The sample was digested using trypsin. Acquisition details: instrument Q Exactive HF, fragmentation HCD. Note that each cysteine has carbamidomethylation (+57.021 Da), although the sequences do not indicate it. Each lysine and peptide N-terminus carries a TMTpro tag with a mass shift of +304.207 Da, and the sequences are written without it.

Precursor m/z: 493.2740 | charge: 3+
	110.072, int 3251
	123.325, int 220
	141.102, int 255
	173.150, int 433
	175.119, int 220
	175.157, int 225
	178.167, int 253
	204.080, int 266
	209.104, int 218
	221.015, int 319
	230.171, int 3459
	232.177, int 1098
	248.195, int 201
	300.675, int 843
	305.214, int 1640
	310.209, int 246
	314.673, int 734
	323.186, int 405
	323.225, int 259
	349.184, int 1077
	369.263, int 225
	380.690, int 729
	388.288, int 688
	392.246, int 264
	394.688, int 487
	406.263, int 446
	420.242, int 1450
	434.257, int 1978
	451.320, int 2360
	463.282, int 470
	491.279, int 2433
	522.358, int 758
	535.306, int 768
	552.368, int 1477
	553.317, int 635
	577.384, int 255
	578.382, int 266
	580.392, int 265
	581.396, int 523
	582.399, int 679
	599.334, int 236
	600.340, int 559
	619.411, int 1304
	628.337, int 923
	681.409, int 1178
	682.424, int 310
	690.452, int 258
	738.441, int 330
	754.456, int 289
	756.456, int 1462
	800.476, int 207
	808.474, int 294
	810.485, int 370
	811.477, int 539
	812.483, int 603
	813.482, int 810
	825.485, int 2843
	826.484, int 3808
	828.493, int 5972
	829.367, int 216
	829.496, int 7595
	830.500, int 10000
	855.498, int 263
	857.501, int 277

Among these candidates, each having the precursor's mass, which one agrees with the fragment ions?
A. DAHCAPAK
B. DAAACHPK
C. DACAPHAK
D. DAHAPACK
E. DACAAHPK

A, which is DAHCAPAK. Matched ions (b and y): 10 for A, 3 for B, 5 for C, 5 for D and 4 for E.

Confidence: almost certain
Marked peaks: 110.072 [Imm-H] | 305.214 [cleaved tag] | 310.209 [y3^2] | 314.673 [b3^2] | 392.246 [a1] | 394.688 [b4^2] | 420.242 [b1] | 451.320 [y1] | 463.282 [a2] | 491.279 [b2] | 522.358 [y2] | 600.340 [a3] | 619.411 [y3] | 628.337 [b3] | 690.452 [y4]